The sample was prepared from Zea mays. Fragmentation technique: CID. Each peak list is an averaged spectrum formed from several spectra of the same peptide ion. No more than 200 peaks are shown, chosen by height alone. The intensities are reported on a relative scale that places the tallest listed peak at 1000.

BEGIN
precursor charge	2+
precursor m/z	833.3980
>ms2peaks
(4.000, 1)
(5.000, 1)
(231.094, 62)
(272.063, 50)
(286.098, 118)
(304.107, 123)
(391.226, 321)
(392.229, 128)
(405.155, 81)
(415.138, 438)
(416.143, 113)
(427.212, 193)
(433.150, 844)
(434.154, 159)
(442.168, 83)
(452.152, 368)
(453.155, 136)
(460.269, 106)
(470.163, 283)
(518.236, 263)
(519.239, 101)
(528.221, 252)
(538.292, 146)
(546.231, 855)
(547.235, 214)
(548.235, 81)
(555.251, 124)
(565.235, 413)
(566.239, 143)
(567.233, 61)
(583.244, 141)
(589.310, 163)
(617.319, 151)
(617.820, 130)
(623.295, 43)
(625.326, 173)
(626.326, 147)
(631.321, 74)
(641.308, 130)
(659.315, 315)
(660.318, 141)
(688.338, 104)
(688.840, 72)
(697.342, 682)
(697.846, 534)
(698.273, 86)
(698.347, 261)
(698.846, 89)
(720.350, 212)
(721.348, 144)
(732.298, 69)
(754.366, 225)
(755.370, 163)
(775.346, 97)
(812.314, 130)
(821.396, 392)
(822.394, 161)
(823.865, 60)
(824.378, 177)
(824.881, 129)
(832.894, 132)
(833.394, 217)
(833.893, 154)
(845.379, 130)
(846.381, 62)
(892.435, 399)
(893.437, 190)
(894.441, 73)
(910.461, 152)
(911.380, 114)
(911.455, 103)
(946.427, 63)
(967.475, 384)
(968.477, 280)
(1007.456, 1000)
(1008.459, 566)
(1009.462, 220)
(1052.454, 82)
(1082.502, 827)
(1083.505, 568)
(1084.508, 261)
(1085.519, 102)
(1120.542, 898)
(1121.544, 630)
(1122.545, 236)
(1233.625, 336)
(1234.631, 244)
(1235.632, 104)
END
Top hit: SDTEIIDATMEELAK
How sure: near certain
Modifications: none; Monoisotopic mass: 1664.7815 Da; Explained intensity: 58%; Backbone bonds with an ion: 9 of 14; Taxon: Zea mays; Residues whose order the peaks leave open: S1-T3, E12-K15
Matched peaks: y9 = 1007.46, y10 = 1120.54, b5 = 546.23, b4 = 433.15, y10 M+1 = 1121.54, y9 M+1 = 1008.46, b4-H2O = 415.14, y8 = 892.44, y7 = 821.40, y11 = 1233.63, b6 = 659.32, a5 = 518.24, b5-H2O = 528.22, y11 M+1 = 1234.63, y10 M+2 = 1122.55, y9 M+2 = 1009.46, p^2 = 833.39, b5 M+1 = 547.24, y6 = 720.35, y8 M+1 = 893.44, p-H2O^2 = 824.38, y5 = 589.31, y7 M+1 = 822.39, b4 M+1 = 434.15, p^2 M+1 = 833.89, y11^2 = 617.32, y6 M+1 = 721.35, b6 M+1 = 660.32, b6-H2O = 641.31, b8 = 845.38, y11^2 M+1 = 617.82, p-H2O^2 M+1 = 824.88, b3 = 304.11, b3-H2O = 286.10, b4-H2O M+1 = 416.14, y4 = 460.27, y11 M+2 = 1235.63, a5 M+1 = 519.24, a4 = 405.16, b5 M+2 = 548.24, a6 = 631.32, y8 M+2 = 894.44, b9 = 946.43, b8 M+1 = 846.38, int(TE) = 231.09